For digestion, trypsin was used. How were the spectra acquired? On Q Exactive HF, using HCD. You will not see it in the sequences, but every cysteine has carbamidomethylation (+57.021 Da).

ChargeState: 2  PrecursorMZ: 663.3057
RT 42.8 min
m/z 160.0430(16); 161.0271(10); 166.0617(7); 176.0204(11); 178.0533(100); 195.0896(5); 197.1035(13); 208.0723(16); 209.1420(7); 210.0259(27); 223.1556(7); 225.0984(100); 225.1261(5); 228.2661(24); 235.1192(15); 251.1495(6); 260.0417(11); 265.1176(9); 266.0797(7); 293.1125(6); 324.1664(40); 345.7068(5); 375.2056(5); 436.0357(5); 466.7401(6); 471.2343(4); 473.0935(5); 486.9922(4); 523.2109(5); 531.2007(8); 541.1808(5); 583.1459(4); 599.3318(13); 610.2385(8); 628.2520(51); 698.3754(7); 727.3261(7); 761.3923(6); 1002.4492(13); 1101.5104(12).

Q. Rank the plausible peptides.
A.
1) SHVFQVPHGACS (confident, 99%)

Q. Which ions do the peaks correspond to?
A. 225.0984 [b2]; 628.2520 [y6]; 324.1664 [b3]; 235.1192 [internal PH]; 1002.4492 [y9]; 197.1035 [a2]; 1101.5104 [y10]; 531.2007 [y5]; 610.2385 [y6-18]; 266.0797 [y2]; 727.3261 [y7]; 466.7401 [b8^2]; 523.2109 [internal PHGAC]; 375.2056 [internal VFQ]; 195.0896 [internal HG]; 471.2343 [b4]

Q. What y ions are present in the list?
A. y2, y5, y6, y7, y9 and y10.

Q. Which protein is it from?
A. Vitellogenin-2-like (LOC112466671, A0A6J1R8W1, Temnothorax curvispinosus), residues 657 to 668; number of other genes with the same peptide: 1.

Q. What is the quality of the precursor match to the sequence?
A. Against the calculated m/z of 663.3064, the error is -1.1 ppm.